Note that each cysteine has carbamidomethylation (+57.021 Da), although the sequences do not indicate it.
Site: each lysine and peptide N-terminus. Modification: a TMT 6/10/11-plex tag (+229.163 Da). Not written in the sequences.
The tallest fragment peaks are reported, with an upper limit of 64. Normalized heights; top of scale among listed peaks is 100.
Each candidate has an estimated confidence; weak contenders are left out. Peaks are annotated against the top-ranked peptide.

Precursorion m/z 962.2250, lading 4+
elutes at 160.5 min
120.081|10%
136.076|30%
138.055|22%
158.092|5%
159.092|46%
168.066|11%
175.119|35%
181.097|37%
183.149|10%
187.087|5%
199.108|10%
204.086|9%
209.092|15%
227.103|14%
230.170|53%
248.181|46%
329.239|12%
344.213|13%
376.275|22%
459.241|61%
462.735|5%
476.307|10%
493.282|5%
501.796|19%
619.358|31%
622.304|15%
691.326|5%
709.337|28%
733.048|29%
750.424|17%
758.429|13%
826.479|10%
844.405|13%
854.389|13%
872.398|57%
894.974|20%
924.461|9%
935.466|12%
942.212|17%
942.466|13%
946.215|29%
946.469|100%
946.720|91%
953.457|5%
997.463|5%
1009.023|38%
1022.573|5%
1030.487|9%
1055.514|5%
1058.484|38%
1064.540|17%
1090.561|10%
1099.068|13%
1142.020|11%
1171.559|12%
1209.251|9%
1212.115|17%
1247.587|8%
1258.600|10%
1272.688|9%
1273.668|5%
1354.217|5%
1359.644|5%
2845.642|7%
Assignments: imm. F 120.08 | imm. Y 136.08 | y1-NH3 158.09 | imm. W 159.09 | y1 175.12 | internal TP-H2O 181.10 | internal TP 199.11 | internal PE-H2O 209.09 | internal PE 227.10 | whole tag 230.17 | b1 344.21 | b2 459.24 | y8-NH3++ 493.28 | y8++ 501.80 | y5 619.36 | b3 622.30 | b4-H2O 691.33 | b4 709.34 | y13++ 750.42 | y6-NH3 758.43 | a5 844.41 | b5-H2O 854.39 | b5 872.40 | y16++ 894.97 | prec-CH4SO++++ 946.22 | prec-CH4SO++++ isotope 946.47 | prec-CH4SO++++ 2nd isotope 946.72 | y18++ 1009.02 | a6 1030.49 | b6 1058.48 | b7 1171.56 | b8 1258.60 | b9 1359.64
Leading candidate: NDYSYWLSTPEPM(ox)PMSMAPITGENIRPFISR (85%)
PTMs: oxidation on M13 | Chemical formula: C169[13C]4H262N41[15N]O51S3 | Monoisotopic mass: 3844.8466 Da | Precursor mass error: +6.3 ppm | Share of listed intensity explained: 71% | Cleavages seen: 15 of 30 | Protein's organism: Homo sapiens | Order not shown by the fragments: P10-M13, P14-M15, S16-A18, P19-E23, N24-R26, P27-S30

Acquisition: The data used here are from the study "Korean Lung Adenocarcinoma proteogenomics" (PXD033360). Sample from Homo sapiens. Sample conditions: material: lung tissue; clinical group: never-smoker lung adenocarcinoma without EGFR or ALK alteration; extract: tryptic peptides, high-pH reversed-phase fraction, global proteome; fraction: 6. The enzyme used for digestion was trypsin. MS2 spectra: HCD, acquired on Q Exactive.